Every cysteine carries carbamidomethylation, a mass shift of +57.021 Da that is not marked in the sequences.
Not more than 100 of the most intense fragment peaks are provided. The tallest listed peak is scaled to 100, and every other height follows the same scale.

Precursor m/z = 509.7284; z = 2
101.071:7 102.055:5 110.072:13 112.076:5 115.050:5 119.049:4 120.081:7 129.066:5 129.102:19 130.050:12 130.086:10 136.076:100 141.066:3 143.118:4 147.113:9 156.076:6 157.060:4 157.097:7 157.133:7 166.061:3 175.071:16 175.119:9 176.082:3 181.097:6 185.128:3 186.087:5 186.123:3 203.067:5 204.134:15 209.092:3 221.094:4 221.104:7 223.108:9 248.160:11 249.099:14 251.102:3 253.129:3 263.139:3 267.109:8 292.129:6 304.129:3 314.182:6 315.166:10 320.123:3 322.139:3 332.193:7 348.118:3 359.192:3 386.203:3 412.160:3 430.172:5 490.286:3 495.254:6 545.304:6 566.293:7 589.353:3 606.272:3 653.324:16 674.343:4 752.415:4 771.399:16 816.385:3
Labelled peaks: 147.113 -> y1; 204.134 -> y2; 332.193 -> y3; 495.254 -> y4; 566.293 -> y5; 653.324 -> y6; 816.385 -> y7; 203.067 -> b2; 129.102 -> y1-H2O; 130.086 -> y1-NH3; 186.123 -> y2-H2O; 314.182 -> y3-H2O; 315.166 -> y3-NH3; 348.118 -> b3-H2O; 175.071 -> a2; 186.087 -> internal QG; 223.108 -> internal SY-CO; 251.102 -> internal SY; 292.129 -> internal YQ; 304.129 -> internal YSA-H2O; 322.139 -> internal YSA; 101.071 -> immonium Q; 136.076 -> immonium Y
Peptide call: DSYSAYQGK (prob. 0.99)
Theoretical neutral mass: 1017.4403 Da | Precursor mass error: +1.9 ppm | Intensity explained: 55% | From protein: thioredoxin-dependent peroxiredoxin (Synpcc7942_2180, Q31L59) | Taxon: Synechococcus elongatus | Precursor neutral mass: 1017.442 Da

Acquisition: Taxonomy: Synechococcus elongatus PCC 7942 = FACHB-805. Isolated thylakoid membranes digested in-solution with trypsin (Rapigest, ammonium bicarbonate), C18 StageTip desalting; nanoLC-MS/MS on a Q Exactive in data-dependent top-10 mode; label-free quantification in Progenesis QI. The sample: strain: PCC 7942; material: isolated thylakoid membranes; genotype: wild type; medium: BG11; treatment: growth light (40 µmol photons m-2 s-1); time: 14 days. Proteins were subjected to digestion with trypsin. Instrument | Q Exactive.